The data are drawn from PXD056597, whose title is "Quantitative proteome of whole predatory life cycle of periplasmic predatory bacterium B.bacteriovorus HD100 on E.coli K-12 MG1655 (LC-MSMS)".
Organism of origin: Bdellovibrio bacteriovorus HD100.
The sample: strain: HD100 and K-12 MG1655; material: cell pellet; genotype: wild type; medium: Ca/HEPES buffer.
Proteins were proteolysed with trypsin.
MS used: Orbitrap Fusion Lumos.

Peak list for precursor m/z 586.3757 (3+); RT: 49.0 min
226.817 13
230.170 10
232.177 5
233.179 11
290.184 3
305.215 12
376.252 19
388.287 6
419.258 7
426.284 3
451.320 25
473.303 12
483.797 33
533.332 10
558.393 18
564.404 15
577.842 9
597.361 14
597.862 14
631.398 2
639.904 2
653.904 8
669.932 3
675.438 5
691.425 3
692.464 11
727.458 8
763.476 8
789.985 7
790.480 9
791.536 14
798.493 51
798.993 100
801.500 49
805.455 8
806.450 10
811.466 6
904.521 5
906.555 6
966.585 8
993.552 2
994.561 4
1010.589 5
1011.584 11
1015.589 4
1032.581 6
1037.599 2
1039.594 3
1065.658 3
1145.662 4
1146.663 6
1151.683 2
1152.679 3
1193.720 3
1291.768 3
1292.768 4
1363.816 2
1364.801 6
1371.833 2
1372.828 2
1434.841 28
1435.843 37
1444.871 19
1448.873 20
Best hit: [TMTpro]-NK[TMTpro]DVQLK[TMTpro] 99%
Chemical formula: C60[13C]21H140N14[15N]6O21 | Theoretical neutral mass: 1756.1029 Da | Error: +1.4 ppm | Share of listed intensity explained: 26% | Bonds covered: 6 of 6 | Taxon: Bdellovibrio bacteriovorus | Precursor neutral mass: 1756.105 Da | Residues whose order the peaks leave open: none
Peak identities: 305.215 [tag ion], 419.258 [b1+], 426.284 [b2++], 451.320 [y1+], 483.797 [b3++], 533.332 [b4++], 564.404 [y2+], 597.361 [b5++], 597.862 [b5++ isotope], 653.904 [b6++], 669.932 [y6++], 675.438 [y3-NH3+], 692.464 [y3+], 791.536 [y4+], 906.555 [y5+], 966.585 [b3+], 1065.658 [b4+], 1193.720 [b5+]